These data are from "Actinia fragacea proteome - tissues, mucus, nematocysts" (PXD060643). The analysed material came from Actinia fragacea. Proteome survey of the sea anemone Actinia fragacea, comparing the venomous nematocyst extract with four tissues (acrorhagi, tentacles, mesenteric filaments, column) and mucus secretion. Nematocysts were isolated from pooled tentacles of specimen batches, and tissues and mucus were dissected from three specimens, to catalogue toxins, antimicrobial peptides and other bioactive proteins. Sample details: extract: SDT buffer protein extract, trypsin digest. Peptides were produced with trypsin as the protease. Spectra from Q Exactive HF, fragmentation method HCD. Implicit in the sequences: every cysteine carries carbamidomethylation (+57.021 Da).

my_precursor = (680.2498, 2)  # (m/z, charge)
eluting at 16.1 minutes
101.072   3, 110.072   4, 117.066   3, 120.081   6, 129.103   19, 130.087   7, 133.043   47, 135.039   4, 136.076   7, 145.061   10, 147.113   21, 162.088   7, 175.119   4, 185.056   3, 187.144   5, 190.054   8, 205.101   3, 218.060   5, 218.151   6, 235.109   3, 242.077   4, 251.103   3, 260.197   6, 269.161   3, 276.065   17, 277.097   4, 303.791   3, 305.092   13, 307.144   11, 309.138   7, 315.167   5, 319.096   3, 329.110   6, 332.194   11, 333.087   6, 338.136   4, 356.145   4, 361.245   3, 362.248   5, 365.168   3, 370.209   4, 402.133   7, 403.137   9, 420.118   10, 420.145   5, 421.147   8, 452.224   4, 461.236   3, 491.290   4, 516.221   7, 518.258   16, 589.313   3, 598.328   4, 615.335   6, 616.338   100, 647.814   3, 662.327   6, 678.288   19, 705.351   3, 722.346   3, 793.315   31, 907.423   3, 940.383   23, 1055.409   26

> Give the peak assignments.
147.113  y1
218.151  y2
332.194  y3
461.236  y4
518.258  y5
678.288  y6
793.315  y7
940.383  y8
1055.409  y9
145.061  b2
305.092  b3
420.118  b4
129.103  y1-18
130.087  y1-17
315.167  y3-17
117.066  a2
277.097  a3
333.087  int GCN(+0.98)
120.081  imm F
133.043  imm C(cam)

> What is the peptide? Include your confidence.
1. SGCN(+0.98)FDCGENAK	near certain

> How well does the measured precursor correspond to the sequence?
The mass error is -1.2 ppm, as the calculated m/z is 680.2506.

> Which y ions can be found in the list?
y1, y2, y3, y4, y5, y6, y7, y8 and y9.